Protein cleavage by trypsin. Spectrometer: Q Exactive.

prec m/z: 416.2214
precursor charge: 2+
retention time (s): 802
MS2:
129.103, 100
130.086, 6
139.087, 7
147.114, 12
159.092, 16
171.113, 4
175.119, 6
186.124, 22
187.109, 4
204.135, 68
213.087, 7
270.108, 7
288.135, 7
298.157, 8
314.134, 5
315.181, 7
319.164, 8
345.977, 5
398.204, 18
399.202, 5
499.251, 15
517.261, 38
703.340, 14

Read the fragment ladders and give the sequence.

The 2+ precursor at m/z 416.2214 corresponds to a neutral mass of 830.428 Da.

y series, C-terminal end first, starting from the mass of water plus a proton (19.018):
y1 147.114: +128.096 = K
y2 204.135: +57.021 = G
y3 319.164: +115.029 = D
y5 517.261: +198.097 = a gap that may be P + T (this step gives no order)
y6 703.340: +186.079 = W
Delta mass, final y ion to intact peptide (MH+): 128.10 = K

That gives KW<gap 198.097>DGK; these steps do not settle the rest.

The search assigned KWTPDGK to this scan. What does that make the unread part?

Gap 198.097 -> TP (198.100)
Calculated mass 830.429 Da; observed 830.428 Da.

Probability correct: 0.99
Fragment annotation: 129.10 -> y1-H2O; 130.09 -> y1-NH3; 147.11 -> y1; 159.09 -> imm. W; 186.12 -> y2-H2O; 187.11 -> y2-NH3; 204.14 -> y2; 213.09 -> internal PD; 270.11 -> internal PDG; 288.14 -> internal WT; 298.16 -> b2-NH3; 314.13 -> internal TPD; 315.18 -> b2; 319.16 -> y3; 398.20 -> y4-H2O; 399.20 -> b3-NH3; 499.25 -> y5-H2O; 517.26 -> y5; 703.34 -> y6